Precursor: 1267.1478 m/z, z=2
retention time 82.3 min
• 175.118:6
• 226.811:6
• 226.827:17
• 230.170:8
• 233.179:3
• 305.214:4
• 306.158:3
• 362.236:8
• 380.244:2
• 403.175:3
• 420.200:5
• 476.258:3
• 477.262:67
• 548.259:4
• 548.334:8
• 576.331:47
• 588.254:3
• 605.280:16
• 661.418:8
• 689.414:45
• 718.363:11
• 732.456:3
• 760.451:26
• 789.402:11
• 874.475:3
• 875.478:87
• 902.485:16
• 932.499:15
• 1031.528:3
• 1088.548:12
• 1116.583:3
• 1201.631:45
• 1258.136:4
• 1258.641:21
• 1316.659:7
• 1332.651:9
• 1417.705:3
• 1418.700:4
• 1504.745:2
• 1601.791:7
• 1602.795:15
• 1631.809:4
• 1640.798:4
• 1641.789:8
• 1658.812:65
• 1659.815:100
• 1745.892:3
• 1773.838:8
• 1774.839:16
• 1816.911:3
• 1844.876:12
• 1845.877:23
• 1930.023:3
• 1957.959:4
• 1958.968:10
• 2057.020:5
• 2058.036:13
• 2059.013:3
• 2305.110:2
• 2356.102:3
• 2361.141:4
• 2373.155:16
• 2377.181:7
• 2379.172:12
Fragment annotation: 175.118 y1+ | 305.214 tag ion | 306.158 y2+ | 362.236 b1+ | 403.175 y3-NH3+ | 420.200 y3+ | 477.262 b2+ | 548.259 y4+ | 548.334 a3+ | 576.331 b3+ | 588.254 y5-NH3+ | 605.280 y5+ | 661.418 a4+ | 689.414 b4+ | 718.363 y6+ | 732.456 a5+ | 760.451 b5+ | 789.402 y7+ | 875.478 b6+ | 902.485 y8+ | 932.499 b7+ | 1031.528 y9+ | 1088.548 y10+ | 1116.583 b9+ | 1201.631 y11+ | 1258.136 precursor-H2O++ | 1258.641 precursor-NH3++ | 1316.659 y12+ | 1332.651 b11+ | 1417.705 y13+ | 1418.700 y13+ isotope | 1504.745 y14+ | 1601.791 y15+ | 1631.809 b14+ | 1640.798 y16-H2O+ | 1641.789 y16-NH3+ | 1658.812 y16+ | 1659.815 y16+ isotope | 1773.838 y17+ | 1774.839 y17+ isotope | 1844.876 y18+ | 1845.877 y18+ isotope | 1957.959 y19+ | 2057.020 y20+
Suggested sequence: (+304.21)-GDVLADGPSTDLGELALGQNMR, 99%
Formula: C100[13C]7H178N28[15N]2O38S
Monoisotopic mass: 2532.2815 Da
Error: -0.2 ppm
Explained intensity: 85%
Cleavages seen: 21 of 21
Observed mass: 2532.281 Da
Order taken from the database: none

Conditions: The peptides result from digestion with trypsin. Measurements were performed with Orbitrap Fusion Lumos as the instrument.